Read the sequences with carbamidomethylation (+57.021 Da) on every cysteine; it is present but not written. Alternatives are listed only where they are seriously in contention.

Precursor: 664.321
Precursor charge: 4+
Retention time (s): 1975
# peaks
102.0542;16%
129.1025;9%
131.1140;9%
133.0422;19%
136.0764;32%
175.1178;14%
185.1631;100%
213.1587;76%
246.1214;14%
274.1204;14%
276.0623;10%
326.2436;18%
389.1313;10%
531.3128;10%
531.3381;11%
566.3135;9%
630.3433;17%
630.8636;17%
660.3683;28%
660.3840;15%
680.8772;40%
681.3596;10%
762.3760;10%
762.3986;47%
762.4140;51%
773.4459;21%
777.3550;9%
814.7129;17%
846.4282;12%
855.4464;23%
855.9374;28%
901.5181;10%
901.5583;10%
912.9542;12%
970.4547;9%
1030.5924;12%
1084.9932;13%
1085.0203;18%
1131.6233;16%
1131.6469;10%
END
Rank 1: IVLCDNDDGEYTQTEKLEEVKR, secure
Formula: C111H180N30O43S
Calculated mass: 2653.2541 Da
Share of listed intensity explained: 75%
Bond coverage: 16 of 21
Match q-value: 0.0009
Order taken from the database: I1-V2, D5-N6, G9-E10, E19-K21
Identified fragments: y1 = 175.1178 | y4 = 531.3128 | y5 = 660.3683 | y6 = 773.4459 | y7 = 901.5583 | y8 = 1030.5924 | y9 = 1131.6469 | y9++ = 566.3135 | y10++ = 630.3433 | y11++ = 680.8772 | y12++ = 762.4140 | y14++ = 855.4464 | y15++ = 912.9542 | y16++ = 970.4547 | y18++ = 1084.9932 | y20+++ = 814.7129 | b2 = 213.1587 | b3 = 326.2436 | y14-H2O++ = 846.4282 | a2 = 185.1631 | int(LC) = 274.1204 | int(CD) = 276.0623 | immonium E = 102.0542 | immonium C(cam) = 133.0422 | immonium Y = 136.0764 | y14++ M+1 = 855.9374

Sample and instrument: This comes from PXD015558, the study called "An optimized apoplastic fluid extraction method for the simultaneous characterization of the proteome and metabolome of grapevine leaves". Taxon: Vitis vinifera. Recorded for this sample: material: leaf apoplastic fluid; extract: apoplastic proteins, methanol/ammonium acetate precipitated, in-gel trypsin digest. Peptides were produced with trypsin as the protease. Source instrument: TripleTOF 6600.